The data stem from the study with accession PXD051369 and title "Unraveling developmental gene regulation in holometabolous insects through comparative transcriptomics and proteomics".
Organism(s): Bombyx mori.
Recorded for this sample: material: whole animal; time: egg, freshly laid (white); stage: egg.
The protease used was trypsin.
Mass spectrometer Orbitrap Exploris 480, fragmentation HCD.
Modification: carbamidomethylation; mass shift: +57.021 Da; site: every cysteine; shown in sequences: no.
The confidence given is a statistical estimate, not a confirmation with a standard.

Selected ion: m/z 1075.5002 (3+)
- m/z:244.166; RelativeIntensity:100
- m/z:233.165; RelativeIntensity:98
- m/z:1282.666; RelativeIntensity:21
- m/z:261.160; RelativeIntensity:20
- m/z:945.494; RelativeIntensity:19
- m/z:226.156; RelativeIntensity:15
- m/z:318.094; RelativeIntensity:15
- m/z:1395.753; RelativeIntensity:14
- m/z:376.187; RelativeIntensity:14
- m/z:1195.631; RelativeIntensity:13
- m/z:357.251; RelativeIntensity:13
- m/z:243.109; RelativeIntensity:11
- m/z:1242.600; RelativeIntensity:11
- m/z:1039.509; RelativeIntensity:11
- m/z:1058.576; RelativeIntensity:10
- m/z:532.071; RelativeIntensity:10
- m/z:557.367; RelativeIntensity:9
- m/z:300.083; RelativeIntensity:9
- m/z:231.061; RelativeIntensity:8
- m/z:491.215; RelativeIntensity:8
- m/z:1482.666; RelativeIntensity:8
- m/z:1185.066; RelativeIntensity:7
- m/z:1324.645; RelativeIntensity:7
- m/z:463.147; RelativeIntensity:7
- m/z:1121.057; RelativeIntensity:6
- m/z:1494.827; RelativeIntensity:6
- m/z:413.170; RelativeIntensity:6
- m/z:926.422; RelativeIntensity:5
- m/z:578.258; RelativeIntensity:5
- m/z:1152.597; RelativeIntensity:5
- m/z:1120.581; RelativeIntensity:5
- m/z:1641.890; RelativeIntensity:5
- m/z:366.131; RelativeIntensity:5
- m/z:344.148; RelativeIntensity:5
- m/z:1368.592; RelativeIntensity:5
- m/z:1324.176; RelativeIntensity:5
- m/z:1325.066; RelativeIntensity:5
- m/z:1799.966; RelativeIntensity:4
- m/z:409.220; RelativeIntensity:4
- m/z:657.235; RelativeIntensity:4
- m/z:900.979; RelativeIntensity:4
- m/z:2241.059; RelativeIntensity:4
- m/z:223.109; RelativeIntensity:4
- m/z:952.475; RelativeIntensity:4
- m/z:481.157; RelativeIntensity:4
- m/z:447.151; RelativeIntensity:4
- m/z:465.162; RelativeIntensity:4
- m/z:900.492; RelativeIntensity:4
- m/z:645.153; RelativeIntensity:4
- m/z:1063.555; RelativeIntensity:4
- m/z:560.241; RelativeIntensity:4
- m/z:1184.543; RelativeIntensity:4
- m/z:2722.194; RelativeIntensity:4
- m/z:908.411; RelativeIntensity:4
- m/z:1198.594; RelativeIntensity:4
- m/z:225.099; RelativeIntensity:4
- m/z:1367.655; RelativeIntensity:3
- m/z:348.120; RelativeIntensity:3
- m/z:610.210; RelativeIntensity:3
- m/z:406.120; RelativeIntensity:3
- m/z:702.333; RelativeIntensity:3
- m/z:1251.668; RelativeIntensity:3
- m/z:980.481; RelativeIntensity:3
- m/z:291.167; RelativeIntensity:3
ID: FIDDSYDEDN[-17.0265]DIGTFVISHIGSEDSLLPK
Confidence: moderate
Annotation: internal SH 225.099, y2-H2O 226.156, internal DD 231.061, a2 233.165, y2 244.166, b2 261.160, internal DDS-H2O 300.083, internal DDS 318.094, internal IDD 344.148, internal DSY-H2O 348.120, y3 357.251, internal DSY 366.131, b3 376.187, internal DDSY 481.157, b4 491.215, y5 557.367, b5-H2O 560.241, y17++ 900.492, y9 945.494, y10 1058.576, y22++ 1185.066, y11 1195.631, y23++ 1242.600, y12 1282.666, y25++ 1367.655, y13 1395.753, y27++ 1482.666, y14 1494.827, y15 1641.890, y17 1799.966